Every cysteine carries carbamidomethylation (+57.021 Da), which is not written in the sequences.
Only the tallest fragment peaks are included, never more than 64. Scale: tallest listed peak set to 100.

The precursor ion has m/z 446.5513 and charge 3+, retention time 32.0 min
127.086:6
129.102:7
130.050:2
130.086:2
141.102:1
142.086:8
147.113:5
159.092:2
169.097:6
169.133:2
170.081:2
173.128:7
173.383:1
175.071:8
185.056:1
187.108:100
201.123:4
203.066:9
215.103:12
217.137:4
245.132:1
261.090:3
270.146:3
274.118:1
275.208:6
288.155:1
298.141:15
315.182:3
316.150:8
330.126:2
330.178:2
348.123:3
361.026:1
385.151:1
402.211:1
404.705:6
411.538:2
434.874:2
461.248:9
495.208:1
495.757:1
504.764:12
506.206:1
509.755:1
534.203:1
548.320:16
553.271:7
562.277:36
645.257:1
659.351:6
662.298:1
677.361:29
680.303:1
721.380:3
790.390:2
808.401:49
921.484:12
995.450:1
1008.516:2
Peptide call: DVDSLMESWKK
How sure: secure, 99%
Modifications: none
Calculated monoisotopic mass: 1336.6333 Da
Precursor mass error: -0.9 ppm
Backbone bonds with an ion: 8 of 10
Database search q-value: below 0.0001
Observed mass: 1336.632 Da
Peak labels: 187.108 a2+; 808.401 y6+; 562.277 y9++; 677.361 y5+; 548.320 y4+; 298.141 int(DSL-H2O); 215.103 b2+; 504.764 y8++; 921.484 y7+; 203.066 int(DS); 461.248 y7++; 316.150 int(DSL); 175.071 int(DS-CO); 129.102 y1-H2O+; 173.128 int(SL-CO); 553.271 y9-H2O++; 404.705 y6++; 275.208 y2+; 659.351 y5-H2O+; 147.113 y1+; 201.123 int(SL); 217.137 int(LM-CO); 315.182 int(WK); 348.123 int(MES); 261.090 int(ME); 159.092 imm. W; 130.086 y1-NH3+; 790.390 y6-H2O+; 330.126 b3+; 1008.516 y8+; 330.178 y5-H2O++; 274.118 int(SW); 245.132 int(LM); 185.056 int(DS-H2O); 495.757 y8-H2O++; 402.211 int(SWK); 534.203 int(MESW)

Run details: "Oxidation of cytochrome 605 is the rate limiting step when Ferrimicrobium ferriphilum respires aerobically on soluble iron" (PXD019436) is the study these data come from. The sample is from Ferrimicrobium acidiphilum DSM 19497. Sample conditions: strain: DSM 19497; material: cells. Cleavage enzyme: trypsin. Instrument used: Orbitrap Fusion. Fragmentation used: HCD.